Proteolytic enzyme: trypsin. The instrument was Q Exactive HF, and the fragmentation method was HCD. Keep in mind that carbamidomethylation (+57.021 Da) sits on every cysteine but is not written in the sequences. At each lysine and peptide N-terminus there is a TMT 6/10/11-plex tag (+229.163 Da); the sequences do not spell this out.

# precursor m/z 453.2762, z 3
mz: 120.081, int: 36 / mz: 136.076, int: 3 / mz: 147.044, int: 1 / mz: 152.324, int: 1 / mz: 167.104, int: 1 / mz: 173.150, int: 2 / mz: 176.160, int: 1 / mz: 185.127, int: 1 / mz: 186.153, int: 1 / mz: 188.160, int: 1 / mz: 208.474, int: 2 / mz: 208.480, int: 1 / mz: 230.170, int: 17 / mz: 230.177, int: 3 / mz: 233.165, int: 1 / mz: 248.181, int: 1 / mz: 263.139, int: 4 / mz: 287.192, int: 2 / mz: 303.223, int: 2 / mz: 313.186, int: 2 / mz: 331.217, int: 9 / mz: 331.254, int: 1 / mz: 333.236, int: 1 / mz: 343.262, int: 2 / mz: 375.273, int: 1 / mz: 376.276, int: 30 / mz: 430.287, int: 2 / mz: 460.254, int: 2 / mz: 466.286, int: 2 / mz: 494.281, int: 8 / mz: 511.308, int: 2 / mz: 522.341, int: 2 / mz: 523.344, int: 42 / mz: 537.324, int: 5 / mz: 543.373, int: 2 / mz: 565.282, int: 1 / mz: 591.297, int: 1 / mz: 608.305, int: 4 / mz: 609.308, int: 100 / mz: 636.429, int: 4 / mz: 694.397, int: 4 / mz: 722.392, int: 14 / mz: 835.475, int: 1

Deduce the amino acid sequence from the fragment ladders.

The precursor sits at m/z 453.2762 with charge 3+, so the neutral mass is 1356.807 Da.

y series, read from the C-terminus, starting from water plus a proton (19.018):
y1 376.276: +357.258 = K(+229.16)
y2 523.344: +147.068 = F
y3 636.429: +113.085 = L/I
Step from the last y ion to MH+: 721.39 = an unresolved gap

Take a proton (1.007) as the start and read the b series from the N-terminus:
b1 331.217: +330.210 = T with the terminal +229.16
b2 494.281: +163.064 = Y
b3 609.308: +115.027 = D
b4 722.392: +113.084 = L/I
b5 835.475: +113.083 = L/I
Gap between the last b ion and the whole peptide (MH+, less water): 504.33 = a gap (could be F + K(+229.16), in either order)

Answer: the peptide is TYDLLFK, with calculated mass 1356.806 Da. The ladders do not distinguish L from I.

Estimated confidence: high, 99%
Peak annotations:
* 376.276 = y1 +K
* 523.344 = y2 +F
* 636.429 = y3 +L
* 331.217 = b1 +T
* 494.281 = b2 +Y
* 609.308 = b3 +D
* 722.392 = b4 +L
* 835.475 = b5 +L
* 591.297 = b3-H2O
* 303.223 = a1
* 466.286 = a2
* 694.397 = a4
* 120.081 = imm. F
* 136.076 = imm. Y
* 230.170 = intact tag